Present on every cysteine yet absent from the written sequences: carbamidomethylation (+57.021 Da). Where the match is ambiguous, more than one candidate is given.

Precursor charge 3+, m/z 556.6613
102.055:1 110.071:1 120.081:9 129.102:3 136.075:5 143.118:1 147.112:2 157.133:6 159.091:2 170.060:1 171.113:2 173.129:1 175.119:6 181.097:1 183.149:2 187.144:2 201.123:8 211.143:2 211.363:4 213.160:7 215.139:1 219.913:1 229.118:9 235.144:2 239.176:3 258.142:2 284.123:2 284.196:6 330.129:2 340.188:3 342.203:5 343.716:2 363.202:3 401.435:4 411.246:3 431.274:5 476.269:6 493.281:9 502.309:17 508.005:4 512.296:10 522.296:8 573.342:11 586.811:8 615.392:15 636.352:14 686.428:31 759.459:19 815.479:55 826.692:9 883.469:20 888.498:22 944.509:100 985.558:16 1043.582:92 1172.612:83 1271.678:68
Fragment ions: 102.055: imm. E, 143.118: int(AV-CO), 157.133: a2, 171.113: int(AV), 175.119: y1, 201.123: int(VE-CO), 213.160: int(VI), 229.118: int(VE), 284.196: b3, 330.129: int(EEA), 342.203: int(IVE), 343.716: y6 2+, 431.274: y3, 502.309: y4, 522.296: y9 2+, 586.811: y10 2+, 615.392: y5, 636.352: y11 2+, 686.428: y6, 815.479: y7, 944.509: y8, 1043.582: y9, 1172.612: y10, 1271.678: y11
Matches:
- IAVIVEVEEAIAQKR (confident)
Modifications: none
Molecular formula: C74H130N20O23
Mass error: +0.2 ppm
Cleavages seen: 11 of 14
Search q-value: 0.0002
From protein: UTP-monosaccharide-1-phosphate uridylyltransferase (PPAR00522_LOCUS19656, A0A7S0VJK7)
Stretches of unproven order: I1-V3, Q13-K14

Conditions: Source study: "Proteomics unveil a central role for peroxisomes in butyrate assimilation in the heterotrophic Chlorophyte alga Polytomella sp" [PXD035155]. The sample was sourced from Polytomella sp. SAG 198.80. Conditions of this sample: strain: SAG 198.80; material: cells; medium: HBP medium with butyrate (1 gC/L); time: exponential growth phase. Enzyme: trypsin. These spectra were measured on Q Exactive HF.